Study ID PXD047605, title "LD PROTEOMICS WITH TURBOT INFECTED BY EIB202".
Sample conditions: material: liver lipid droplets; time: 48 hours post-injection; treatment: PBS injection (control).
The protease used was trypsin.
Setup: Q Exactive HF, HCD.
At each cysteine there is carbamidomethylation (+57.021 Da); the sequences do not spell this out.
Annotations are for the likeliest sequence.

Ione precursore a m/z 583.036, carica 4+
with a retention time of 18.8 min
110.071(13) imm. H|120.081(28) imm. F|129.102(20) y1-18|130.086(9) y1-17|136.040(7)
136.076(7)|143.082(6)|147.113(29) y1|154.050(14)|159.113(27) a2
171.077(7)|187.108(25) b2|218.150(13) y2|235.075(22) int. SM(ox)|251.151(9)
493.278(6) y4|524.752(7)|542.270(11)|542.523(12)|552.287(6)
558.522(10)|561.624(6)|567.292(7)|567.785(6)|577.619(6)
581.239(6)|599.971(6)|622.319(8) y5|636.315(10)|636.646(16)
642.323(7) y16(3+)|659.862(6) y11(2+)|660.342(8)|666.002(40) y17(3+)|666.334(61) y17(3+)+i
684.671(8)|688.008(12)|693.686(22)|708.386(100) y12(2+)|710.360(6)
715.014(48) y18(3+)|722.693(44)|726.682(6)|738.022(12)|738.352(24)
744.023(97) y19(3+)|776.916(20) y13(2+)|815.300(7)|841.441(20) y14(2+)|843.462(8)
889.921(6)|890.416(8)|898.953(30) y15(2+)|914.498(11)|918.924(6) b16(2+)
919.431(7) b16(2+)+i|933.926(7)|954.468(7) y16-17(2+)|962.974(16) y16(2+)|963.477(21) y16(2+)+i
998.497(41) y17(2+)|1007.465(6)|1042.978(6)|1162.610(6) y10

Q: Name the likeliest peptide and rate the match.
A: VSM(ox)AQDEHPRPQTTLEQFAK (prob. 99%)

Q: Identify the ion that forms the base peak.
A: m/z 708.386, ion y12(2+), the last 12 residues (PRPQTTLEQFAK), charge 2+.

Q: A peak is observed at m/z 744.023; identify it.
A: You are looking at y19(3+) at m/z 744.023, which corresponds to the last 19 residues (SMAQDEHPRPQTTLEQFAK), charge 3+.

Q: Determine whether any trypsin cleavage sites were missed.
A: Zero missed sites.

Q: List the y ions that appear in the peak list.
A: y1, y2, y4, y5, y10, y11, y12, y13, y14, y15, y16, y17, y18 and y19.